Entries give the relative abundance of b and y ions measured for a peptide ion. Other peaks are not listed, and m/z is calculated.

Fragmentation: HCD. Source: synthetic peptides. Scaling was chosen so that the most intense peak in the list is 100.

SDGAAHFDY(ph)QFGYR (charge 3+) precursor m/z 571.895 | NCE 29
175.119 12 <y1>; 203.066 36 <b2>; 260.088 7 <b3>; 338.182 3 <y2>; 395.204 34 <y3>; 522.677 3 <b9++>; 542.272 37 <y4>; 656.761 23 <y9++>;
670.331 7 <y5>; 692.280 15 <y10++>; 727.798 4 <y11++>; 756.309 100 <y12++>; 801.316 2 <b8>; 813.822 20 <y13++>; 913.360 7 <y6>; 1028.387 13 <y7>;
1044.346 6 <b9>; 1172.404 4 <b10>; 1175.456 24 <y8>

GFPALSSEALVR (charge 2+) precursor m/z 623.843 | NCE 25
175.119 1 <y1>; 205.097 2 <b2>; 302.150 2 <b3>; 373.187 3 <b4>; 458.309 1 <y4>; 486.271 4 <b5>; 521.798 100 <y10++>; 573.303 1 <b6>;
587.351 2 <y5>; 674.383 5 <y6>; 761.415 13 <y7>; 874.499 8 <y8>; 945.536 4 <y9>; 1042.589 5 <y10>

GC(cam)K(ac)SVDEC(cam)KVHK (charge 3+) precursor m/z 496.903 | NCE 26
147.113 7 <y1>; 218.059 20 <b2>; 284.172 5 <y2>; 336.187 5 <y5++>; 383.240 2 <y3>; 388.165 10 <b3>; 400.708 5 <y6++>; 458.221 7 <y7++>;
475.197 2 <b4>; 507.755 8 <y8++>; 511.335 2 <y4>; 551.271 55 <y9++>; 636.324 100 <y10++>; 671.366 4 <y5>; 671.798 4 <b11++>; 689.292 2 <b6>;
800.408 3 <y6>; 818.335 1 <b7>; 915.435 7 <y7>; 1014.504 2 <y8>; 1101.536 1 <y9>; 1205.529 1 <b10>

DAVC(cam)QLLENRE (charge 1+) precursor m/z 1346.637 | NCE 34
187.071 4 <b2>; 286.140 12 <b3>; 304.162 9 <y2>; 418.204 80 <y3>; 446.170 14 <b4>; 547.247 8 <y4>; 574.229 26 <b5>; 660.331 8 <y5>;
687.313 43 <b6>; 773.415 9 <y6>; 800.397 13 <b7>; 901.474 12 <y7>; 929.440 5 <b8>; 1061.504 3 <y8>; 1199.584 13 <b10>; 1231.610 100 <y10>

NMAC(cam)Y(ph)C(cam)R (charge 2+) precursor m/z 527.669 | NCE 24
175.119 7 <y1>; 246.091 39 <b2>; 317.128 11 <b3>; 335.150 1 <y2>; 369.609 5 <y4++>; 405.127 12 <y5++>; 470.647 15 <y6++>; 578.179 12 <y3>;
738.210 49 <y4>; 809.247 100 <y5>

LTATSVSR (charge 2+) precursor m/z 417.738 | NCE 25
175.119 1 <y1>; 215.139 29 <b2>; 262.151 2 <y2>; 361.219 3 <y3>; 387.224 1 <b4>; 448.251 16 <y4>; 549.299 30 <y5>; 620.336 100 <y6>;
721.384 32 <y7>

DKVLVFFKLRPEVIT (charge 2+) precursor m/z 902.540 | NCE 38
120.066 4 <y1>; 233.150 4 <y2>; 244.129 85 <b2>; 343.198 94 <b3>; 425.247 3 <b7++>; 456.282 49 <b4>; 551.835 3 <y9++>; 555.350 17 <b5>;
558.313 10 <y5>; 672.414 2 <b11++>; 702.419 5 <b6>; 714.414 17 <y6>; 731.445 3 <y12++>; 736.935 4 <b12++>; 786.469 2 <b13++>; 827.499 26 <y7>;
849.487 2 <b7>; 955.594 38 <y8>; 1090.666 3 <b9>; 1102.662 68 <y9>; 1246.767 3 <b10>; 1249.730 100 <y10>; 1348.799 50 <y11>; 1461.883 21 <y12>;
1560.951 2 <y13>

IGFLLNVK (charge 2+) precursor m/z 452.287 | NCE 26
147.113 3 <y1>; 171.113 22 <b2>; 246.181 3 <y2>; 318.181 13 <b3>; 360.224 10 <y3>; 367.234 8 <y6++>; 431.265 3 <b4>; 473.308 29 <y4>;
586.392 28 <y5>; 733.461 37 <y6>; 790.482 100 <y7>